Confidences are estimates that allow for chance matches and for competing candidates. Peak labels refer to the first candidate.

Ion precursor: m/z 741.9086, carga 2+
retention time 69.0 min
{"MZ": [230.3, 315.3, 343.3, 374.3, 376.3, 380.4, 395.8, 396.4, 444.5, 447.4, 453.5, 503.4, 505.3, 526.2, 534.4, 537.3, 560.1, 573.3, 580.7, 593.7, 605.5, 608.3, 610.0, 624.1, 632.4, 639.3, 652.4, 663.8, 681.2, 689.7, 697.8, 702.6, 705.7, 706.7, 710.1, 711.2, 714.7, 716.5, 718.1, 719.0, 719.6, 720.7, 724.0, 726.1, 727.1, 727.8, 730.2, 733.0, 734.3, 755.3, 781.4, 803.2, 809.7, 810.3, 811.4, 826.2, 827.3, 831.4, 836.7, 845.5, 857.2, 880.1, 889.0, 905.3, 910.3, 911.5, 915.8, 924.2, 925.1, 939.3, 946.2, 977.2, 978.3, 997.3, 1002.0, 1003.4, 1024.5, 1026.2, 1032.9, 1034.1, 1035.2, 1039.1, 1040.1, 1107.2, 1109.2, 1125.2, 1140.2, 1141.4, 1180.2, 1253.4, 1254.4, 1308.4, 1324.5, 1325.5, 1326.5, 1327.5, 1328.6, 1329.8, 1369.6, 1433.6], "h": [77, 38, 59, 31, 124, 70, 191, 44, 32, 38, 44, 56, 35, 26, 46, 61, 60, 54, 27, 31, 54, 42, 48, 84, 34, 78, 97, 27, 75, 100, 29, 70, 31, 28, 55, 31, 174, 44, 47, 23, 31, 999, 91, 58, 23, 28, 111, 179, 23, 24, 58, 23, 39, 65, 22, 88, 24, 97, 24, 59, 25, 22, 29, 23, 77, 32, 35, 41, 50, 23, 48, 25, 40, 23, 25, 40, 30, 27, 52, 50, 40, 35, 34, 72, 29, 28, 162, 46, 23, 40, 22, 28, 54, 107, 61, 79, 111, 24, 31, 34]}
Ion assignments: y1 376.3, y2 505.3, y3 652.4, y4 781.4, y7 1140.2, b1 343.3, b3 573.3, b5 831.4, a1 315.3, prec-18^2 733.0, y7 iso1 1141.4
Best hit: (+229.16)-ITEEEFEK(+229.16) - secure
Chemical formula: C61[13C]8H109N11[15N]2O22; Calculated mass: 1481.8019 Da; Precursor error: +0.5 ppm; Cleavages seen: 6 of 7; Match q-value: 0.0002; Observed mass: 1481.803 Da

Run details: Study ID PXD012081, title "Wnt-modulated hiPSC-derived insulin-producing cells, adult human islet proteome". The sample analysed here came from Homo sapiens. Digestion: trypsin. Instrument: Orbitrap Fusion, CID. Fragment m/z values are accurate only to about 0.5.